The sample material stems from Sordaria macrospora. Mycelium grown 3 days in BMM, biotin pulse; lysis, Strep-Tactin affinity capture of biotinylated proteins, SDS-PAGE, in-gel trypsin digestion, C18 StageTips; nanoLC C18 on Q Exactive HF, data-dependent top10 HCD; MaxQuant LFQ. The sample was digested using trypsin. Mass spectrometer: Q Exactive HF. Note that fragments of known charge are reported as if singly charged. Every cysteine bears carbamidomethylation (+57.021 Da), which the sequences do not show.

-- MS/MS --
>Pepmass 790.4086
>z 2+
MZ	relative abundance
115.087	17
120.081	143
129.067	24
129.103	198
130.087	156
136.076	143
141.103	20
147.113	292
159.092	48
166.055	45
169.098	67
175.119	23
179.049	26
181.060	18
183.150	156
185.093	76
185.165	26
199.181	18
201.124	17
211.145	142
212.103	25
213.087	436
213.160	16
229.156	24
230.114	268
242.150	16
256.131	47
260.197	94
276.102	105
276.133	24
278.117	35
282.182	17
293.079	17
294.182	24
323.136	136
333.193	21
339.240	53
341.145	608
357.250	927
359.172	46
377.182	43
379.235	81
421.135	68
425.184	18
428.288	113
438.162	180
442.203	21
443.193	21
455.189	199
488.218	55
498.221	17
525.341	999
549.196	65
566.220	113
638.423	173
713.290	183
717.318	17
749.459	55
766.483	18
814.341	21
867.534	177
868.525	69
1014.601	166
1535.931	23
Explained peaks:
* 147.11 = y1
* 260.20 = y2
* 357.25 = y3
* 428.29 = y4
* 525.34 = y5
* 638.42 = y6
* 766.48 = y7
* 867.53 = y8
* 1014.60 = y9
* 323.14 = b3
* 438.16 = b4
* 566.22 = b5
* 713.29 = b6
* 814.34 = b7
* 129.10 = y1-H2O
* 130.09 = y1-NH3
* 339.24 = y3-H2O
* 749.46 = y7-NH3
* 421.14 = b4-NH3
* 549.20 = b5-NH3
* 141.10 = internal PA-CO
* 169.10 = internal PA
* 183.15 = internal IP-CO
* 185.09 = internal PD-CO
* 211.15 = internal IP
* 212.10 = internal NP
* 213.09 = internal PD
* 230.11 = internal TQ
* 242.15 = internal QI
* 276.13 = internal QF
* 282.18 = internal IPA
* 341.15 = internal PDQ
* 359.17 = internal QFT-H2O
* 377.18 = internal QFT
* 379.24 = internal IPAP
* 455.19 = internal NPDQ
* 488.22 = internal PDQF
* 717.32 = internal PDQFTQ
* 120.08 = immonium F
Leading candidate: (-17.03)-QNPDQFTQIPAPLK [secure]
Modifications: cyclisation to pyroglutamate on the N-terminus; Formula: C72H110N18O22; Calculated monoisotopic mass: 1578.8042 Da; Mass error: -1.0 ppm; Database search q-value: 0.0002